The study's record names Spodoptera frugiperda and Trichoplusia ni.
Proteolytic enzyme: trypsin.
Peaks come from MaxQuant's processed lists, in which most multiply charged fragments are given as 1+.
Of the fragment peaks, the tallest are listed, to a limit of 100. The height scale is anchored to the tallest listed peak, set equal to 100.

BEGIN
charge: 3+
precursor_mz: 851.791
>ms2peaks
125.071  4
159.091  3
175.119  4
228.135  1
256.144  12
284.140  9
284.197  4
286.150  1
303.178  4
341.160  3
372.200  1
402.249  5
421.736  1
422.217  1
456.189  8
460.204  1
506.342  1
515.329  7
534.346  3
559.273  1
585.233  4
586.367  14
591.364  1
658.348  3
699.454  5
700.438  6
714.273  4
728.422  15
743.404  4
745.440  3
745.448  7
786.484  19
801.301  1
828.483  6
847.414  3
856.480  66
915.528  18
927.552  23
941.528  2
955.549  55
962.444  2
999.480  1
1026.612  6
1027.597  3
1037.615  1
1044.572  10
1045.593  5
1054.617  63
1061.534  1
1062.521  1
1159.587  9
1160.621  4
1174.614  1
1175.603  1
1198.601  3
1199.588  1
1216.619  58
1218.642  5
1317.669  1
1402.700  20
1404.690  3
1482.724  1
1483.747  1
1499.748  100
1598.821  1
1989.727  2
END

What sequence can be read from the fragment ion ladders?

Given a precursor m/z of 851.791 and a charge of 3+, the neutral mass equals 2552.351 Da.

With water plus a proton (19.018) as the starting point, the y ladder from the C-terminus reads:
y1 175.119: +156.101 = R
y2 303.178: +128.059 = Q
y3 402.249: +99.071 = V
y4 515.329: +113.080 = L/I
y5 586.367: +71.038 = A
y6 699.454: +113.087 = L/I
y7 786.484: +87.030 = S
y8 915.528: +129.044 = E
y9 1044.572: +129.044 = E
y10 1159.587: +115.015 = D
y11 1216.619: +57.032 = G
y12 1402.700: +186.081 = W
y13 1499.748: +97.048 = P
y14 1598.821: +99.073 = V
Interval from the last y ion to the full peptide (MH+): 954.54 = an open gap

b ions in order from the N-terminus, measured from a proton (1.007):
b 284.197: +283.190 = an open gap
b 534.346: +250.149 = a gap consistent with H + L/I
b 591.364: +57.018 = G
b 728.422: +137.058 = H
b 856.480: +128.058 = Q
b 955.549: +99.069 = V
b 1054.617: +99.068 = V

That gives {283.190}{250.149}GHQVVPWGDEESLALVQR; these steps do not settle the rest. L stands for leucine or isoleucine, which have the same mass.

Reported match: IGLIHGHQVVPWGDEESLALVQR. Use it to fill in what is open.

- IGL: calculated 283.190, observed 283.190
- IH: calculated 250.143, observed 250.149
Whole peptide: calculated 2552.350 Da, measured 2552.351.

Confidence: confident
Annotated peaks: y1+ 175.119; y2+ 303.178; y3+ 402.249; y4+ 515.329; y5+ 586.367; y6+ 699.454; y7+ 786.484; y8+ 915.528; y9+ 1044.572; y10+ 1159.587; y11+ 1216.619; y12+ 1402.700; y13+ 1499.748; y14+ 1598.821; b3+ 284.197; b5+ 534.346; b6+ 591.364; b7+ 728.422; b8+ 856.480; b9+ 955.549; b10+ 1054.617; y2-NH3+ 286.150; y11-H2O+ 1198.601; y11-NH3+ 1199.588; y13-NH3+ 1482.724; a5+ 506.342; a8+ 828.483; a9+ 927.552; int(QV) 228.135; int(PW-CO) 256.144; int(PW) 284.140; int(PWG) 341.160; int(GHQV) 422.217; int(PWGD) 456.189; int(HGHQ) 460.204; int(PWGDE) 585.233; int(PWGDEE) 714.273; imm. W 159.091